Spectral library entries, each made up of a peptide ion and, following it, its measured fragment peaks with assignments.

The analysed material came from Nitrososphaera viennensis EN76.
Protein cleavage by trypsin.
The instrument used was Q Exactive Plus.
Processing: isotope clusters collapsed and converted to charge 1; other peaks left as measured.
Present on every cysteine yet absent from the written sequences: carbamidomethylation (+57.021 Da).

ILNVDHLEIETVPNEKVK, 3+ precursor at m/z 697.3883
147.1131[26](y1)  158.0922[47]  169.0607[22]  173.1281[32]
186.0870[133]  186.1241[15](internal NV-CO)  195.0770[18]  197.1286[19](internal VP)
199.1805[328](a2)  212.1036[71](internal PN)  213.0881[15]  214.1187[29](internal NV)
227.1761[125](b2)  233.1642[24]  243.1339[25](internal LE)  301.1154[68]
326.1714[15]  328.1864[15]  341.1464[97](internal PNE)  341.2192[36](b3)
374.2722[18](y3)  452.2148[15]  469.2386[135](internal PNEK)  545.3506[13]
550.2979[15]  551.2951[21]  568.3085[145](internal PNEKV)  579.2881[46]
617.3603[26](y5)  665.8661[14]  692.3680[59](b6)  699.4138[24]
708.3295[65]  714.4145[999](y6)  723.3484[14]  805.4539[34](b7)
812.4946[20]  813.4859[71](y7)  821.4145[39]  822.4205[55]
825.9343[20](y14 2+)  914.5302[74](y8)  919.4781[87]  932.4838[89](y16 2+)
932.9987[91]  934.4985[235](b8)  950.4604[20]  1018.5432[48]
1033.4938[18]  1043.5732[64](y9)  1047.5850[43](b9)  1051.5020[13]
1063.5531[16]  1089.6757[71]  1132.5697[20]  1156.6573[26](y10)
1176.6270[39](b10)  1259.6630[149](b11-H2O)  1277.6740[32](b11)  1278.6458[13]
1285.7019[22](y11)  1398.7817[14](y12)  1578.8823[62]  1977.0701[100](y17)
ID confidence: firm

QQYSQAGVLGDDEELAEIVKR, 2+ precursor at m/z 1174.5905
175.1190[297](y1)  216.0977[15](internal SQ)  223.1101[16]  223.4171[15]
223.4364[38]  239.1145[118](b2-H2O)  240.0973[143](b2-NH3)  257.1242[232](b2)
258.7883[14]  303.2137[107](y2)  327.1315[17]  375.1651[27]
379.1613[62](internal QYS)  402.1762[45](b3-H2O)  402.2834[118](y3)  403.1592[189](b3-NH3)
420.1873[111](b3)  442.6933[17]  450.2002[18](internal YSQA)  458.1885[17]
472.1820[126]  489.2078[74](b4-H2O)  490.1936[125](b4-NH3)  507.2213[49](b4)
515.3661[127](y4)  570.4002[17]  600.2449[47]  617.2662[29](b5-H2O)
618.2547[106](b5-NH3)  624.9028[17]  629.2858[18]  644.4115[74](y5)
655.2373[23]  664.0159[16]  671.2737[17]  688.3049[37](b6-H2O)
689.2906[263](b6-NH3)  706.3142[33](b6)  715.4442[42](y6)  734.8836[17](y13-H2O 2+)
746.3074[171](b7-NH3)  828.5319[39](y7)  844.3975[42](b8-H2O)  845.3760[40](b8-NH3)
862.4075[38](b8)  957.5760[26](y8)  1086.6166[204](y9)  1184.6010[19](y10-NH3)
1201.6407[268](y10)  1316.6619[93](y11)  1317.6865[30]  1373.6899[963](y12)
1486.7740[964](y13)  1488.7500[21]  1585.8425[112](y14)  1586.8724[33]
1642.8719[475](y15)  1643.8521[382]  1713.9098[431](y16)  1841.9576[26](y17)
1928.9802[268](y18)  2092.0352[103](y19)  2313.1145[111]  2330.1602[999]
ID confidence: firm

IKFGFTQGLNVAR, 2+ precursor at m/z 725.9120
110.0713[17]  120.0809[76](immonium F)  129.1023[999]  136.0757[269]
147.1122[18]  175.1190[105](y1)  200.1395[113]  223.1076[260]
225.1591[11](b2-NH3)  228.1342[56]  235.1442[254]  242.1501[11]
242.1860[136](b2)  246.1569[32](y2)  248.1594[55]  251.1024[212]
263.1390[213]  278.1138[115]  297.1582[11]  299.1717[12](internal QGL)
304.1656[65]  306.1077[11]  325.1863[36]  352.1672[12](internal FGF)
361.1882[41]  363.1869[59]  371.2448[11](b3-H2O)  377.1813[278](internal FTQ)
389.2559[66](b3)  424.2523[10]  459.2667[16](y4)  462.2603[48]
479.2136[12]  480.2574[48](internal KFGF)  508.2592[12]  539.2858[41]
576.2949[58]  608.3163[62]  609.3171[75]  629.3732[101](y6)
736.4090[116]  757.4344[60](y7)  786.4328[189]  858.4733[124](y8)
859.4647[17]  873.4614[138]  899.4709[26]  900.4805[63]
960.4987[292]  970.5095[20]  971.5081[60]  972.4948[14]
1005.5475[64](y9)  1062.5710[266](y10)  1073.5759[61]  1085.5220[19]
1086.5385[136]  1187.6320[73]  1188.6188[18]  1199.6045[54]
1200.6375[12]  1209.6392[656](y11)  1337.7252[126](y12)
ID confidence: firm